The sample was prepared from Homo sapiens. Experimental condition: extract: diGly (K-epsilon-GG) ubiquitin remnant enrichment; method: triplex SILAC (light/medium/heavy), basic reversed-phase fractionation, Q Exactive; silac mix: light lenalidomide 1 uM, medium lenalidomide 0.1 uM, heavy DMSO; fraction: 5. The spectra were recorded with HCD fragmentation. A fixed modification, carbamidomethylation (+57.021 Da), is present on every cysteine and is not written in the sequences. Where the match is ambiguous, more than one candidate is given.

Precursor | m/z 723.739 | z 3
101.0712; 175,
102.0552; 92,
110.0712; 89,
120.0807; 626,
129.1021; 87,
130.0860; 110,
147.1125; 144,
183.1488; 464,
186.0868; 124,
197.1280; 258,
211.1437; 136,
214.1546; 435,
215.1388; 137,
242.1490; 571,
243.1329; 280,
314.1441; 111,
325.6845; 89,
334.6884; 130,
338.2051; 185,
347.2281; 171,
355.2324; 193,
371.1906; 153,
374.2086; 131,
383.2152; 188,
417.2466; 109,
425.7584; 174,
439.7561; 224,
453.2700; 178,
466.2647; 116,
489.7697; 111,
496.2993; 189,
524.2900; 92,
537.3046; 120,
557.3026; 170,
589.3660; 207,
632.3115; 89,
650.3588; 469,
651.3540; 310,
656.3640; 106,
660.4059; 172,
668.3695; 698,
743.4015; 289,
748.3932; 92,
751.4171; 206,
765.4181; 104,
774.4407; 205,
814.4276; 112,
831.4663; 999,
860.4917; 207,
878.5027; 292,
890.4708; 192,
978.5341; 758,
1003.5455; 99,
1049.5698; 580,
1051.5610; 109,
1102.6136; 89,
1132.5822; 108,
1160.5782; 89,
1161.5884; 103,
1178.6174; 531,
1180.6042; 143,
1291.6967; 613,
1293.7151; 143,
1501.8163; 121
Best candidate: QLLQANPILEAFGNAKTVKN
ID confidence: confident, 99%
Elemental formula: C97H161N27O29; Monoisotopic mass: 2168.1954 Da; Bonds covered: 12 of 19
Peak labels: 101.07 = a1, 102.06 = imm(E), 120.08 = imm(F), 183.15 = internal-PI-CO, 186.09 = internal-AN, 211.14 = internal-PI, 214.15 = a2, 215.14 = internal-LE-CO, 242.15 = b2, 243.13 = internal-LE, 314.14 = internal-QAN, 338.21 = b3-NH3, 355.23 = b3, 453.27 = internal-PILE, 466.26 = b4-NH3, 489.77 = y9++, 537.30 = b5-NH3, 589.37 = y5, 650.36 = b6-H2O, 660.41 = y6, 668.37 = b6, 748.39 = b7-NH3, 751.42 = y14++, 765.42 = b7, 774.44 = y7, 814.43 = y8-NH3, 831.47 = y8, 860.49 = b8-H2O, 878.50 = b8, 978.53 = y9, 1049.57 = y10, 1102.61 = b10-H2O, 1161.59 = y11-NH3, 1178.62 = y11, 1291.70 = y12, 1501.82 = y14